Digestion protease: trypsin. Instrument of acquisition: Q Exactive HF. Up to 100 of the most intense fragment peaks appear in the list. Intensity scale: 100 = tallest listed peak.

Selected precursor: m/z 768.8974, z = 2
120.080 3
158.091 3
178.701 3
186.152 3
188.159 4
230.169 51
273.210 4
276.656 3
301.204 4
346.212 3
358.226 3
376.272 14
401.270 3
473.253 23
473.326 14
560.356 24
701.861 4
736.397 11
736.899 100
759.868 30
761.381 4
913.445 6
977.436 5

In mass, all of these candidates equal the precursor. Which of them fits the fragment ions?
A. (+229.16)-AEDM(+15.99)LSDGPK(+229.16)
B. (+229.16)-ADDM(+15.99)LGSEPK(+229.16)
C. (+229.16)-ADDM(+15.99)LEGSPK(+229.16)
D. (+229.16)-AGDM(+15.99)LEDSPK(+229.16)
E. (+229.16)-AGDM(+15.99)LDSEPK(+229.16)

Choice D, (+229.16)-AGDM(+15.99)LEDSPK(+229.16). Count of matched b and y ions: 3 for A, 3 for B, 5 for C, 7 for D and 5 for E.

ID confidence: very high, 99%
Peak assignments: 376.272 (y1); 473.326 (y2); 560.356 (y3); 301.204 (b1); 358.226 (b2); 473.253 (b3); 977.436 (b7); 913.445 (b7-CH4SO); 273.210 (a1); 736.899 (precursor-CH4SO++); 230.169 (whole tag)